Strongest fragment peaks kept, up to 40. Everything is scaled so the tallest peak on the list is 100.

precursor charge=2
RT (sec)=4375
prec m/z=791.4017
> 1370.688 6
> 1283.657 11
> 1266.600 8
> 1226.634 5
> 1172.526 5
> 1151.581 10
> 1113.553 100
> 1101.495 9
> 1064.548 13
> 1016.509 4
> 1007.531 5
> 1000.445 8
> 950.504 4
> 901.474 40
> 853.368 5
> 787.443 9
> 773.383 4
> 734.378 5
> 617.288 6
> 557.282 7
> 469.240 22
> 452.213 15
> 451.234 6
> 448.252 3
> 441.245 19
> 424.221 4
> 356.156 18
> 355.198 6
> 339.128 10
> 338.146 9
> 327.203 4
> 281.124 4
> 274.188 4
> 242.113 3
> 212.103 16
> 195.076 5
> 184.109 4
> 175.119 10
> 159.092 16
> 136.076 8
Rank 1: NPSGLPDPEQVTTAR [90%]
PTMs: none
Mass error: +5.9 ppm
Backbone bonds with an ion: 9 of 14
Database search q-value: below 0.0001
Labelled peaks: 175.119 y1 | 184.109 a2 | 195.076 b2-NH3 | 212.103 b2 | 242.113 internal PSG | 281.124 b3-H2O | 338.146 b4-H2O | 339.128 b4-NH3 | 355.198 internal PSGL | 356.156 b4 | 441.245 a5 | 448.252 y4 | 452.213 b5-NH3 | 469.240 b5 | 557.282 y10²⁺ | 734.378 y14²⁺ | 901.474 y8 | 1016.509 y9 | 1113.553 y10 | 1226.634 y11 | 1283.657 y12 | 1370.688 y13

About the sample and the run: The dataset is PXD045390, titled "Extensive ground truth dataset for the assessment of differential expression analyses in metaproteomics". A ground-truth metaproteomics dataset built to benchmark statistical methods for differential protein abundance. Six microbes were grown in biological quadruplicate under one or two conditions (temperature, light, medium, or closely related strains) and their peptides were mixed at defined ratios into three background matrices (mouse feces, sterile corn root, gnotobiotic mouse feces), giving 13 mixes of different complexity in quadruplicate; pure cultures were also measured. The proteins were cleaved with trypsin. Instrument: Orbitrap Exploris 480; fragmentation: HCD.